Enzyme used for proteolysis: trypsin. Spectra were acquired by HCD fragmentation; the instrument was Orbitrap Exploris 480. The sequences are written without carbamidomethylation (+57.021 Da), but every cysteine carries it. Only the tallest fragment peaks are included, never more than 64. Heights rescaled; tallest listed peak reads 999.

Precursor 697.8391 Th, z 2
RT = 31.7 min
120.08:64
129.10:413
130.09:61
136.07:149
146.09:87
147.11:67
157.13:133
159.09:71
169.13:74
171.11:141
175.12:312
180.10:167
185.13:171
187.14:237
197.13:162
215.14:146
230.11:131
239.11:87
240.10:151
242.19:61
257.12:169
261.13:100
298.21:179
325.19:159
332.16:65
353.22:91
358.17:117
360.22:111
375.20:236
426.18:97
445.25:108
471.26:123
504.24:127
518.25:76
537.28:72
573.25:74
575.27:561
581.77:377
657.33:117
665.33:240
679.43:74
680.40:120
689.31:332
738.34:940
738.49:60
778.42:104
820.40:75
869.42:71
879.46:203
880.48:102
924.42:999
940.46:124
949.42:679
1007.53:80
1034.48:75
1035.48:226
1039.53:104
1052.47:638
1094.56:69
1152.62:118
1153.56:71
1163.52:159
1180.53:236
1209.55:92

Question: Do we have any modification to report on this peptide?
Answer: No, there is none to report.

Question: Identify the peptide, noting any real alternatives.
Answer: LTQQWYAEAER
Assignment confidence: 0.99

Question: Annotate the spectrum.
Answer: 924.42 is y7, 738.34 is y6, 1052.47 is y8, 575.27 is y5, 581.77 is y9-H2O++, 175.12 is y1, 187.14 is a2, 375.20 is y3, 1180.53 is y9, 257.12 is internal-QQ, 197.13 is b2-H2O, 1163.52 is y9-NH3, 325.19 is b3-H2O, 136.07 is Y immonium, 215.14 is b2, 230.11 is internal-TQ, 504.24 is y4, 471.26 is b4, 358.17 is y3-NH3, 657.33 is b5, 820.40 is b6, 159.09 is W immonium